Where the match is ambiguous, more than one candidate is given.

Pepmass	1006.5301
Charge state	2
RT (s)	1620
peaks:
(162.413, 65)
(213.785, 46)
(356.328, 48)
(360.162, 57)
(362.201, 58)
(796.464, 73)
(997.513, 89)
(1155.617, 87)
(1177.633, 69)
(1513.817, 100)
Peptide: IARVEQVPFDSSALHTNK, 60%
Peak assignments: 362.201 = y3 | 796.464 = b7 | 997.513 = prec-H2O++ | 1155.617 = b10 | 1513.817 = b14

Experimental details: The sample comes from Salmo salar. Experimental condition: material: skin mucus; time: 7 weeks of feeding. The protease here was trypsin. The instrument was Q Exactive, and the fragmentation method was HCD.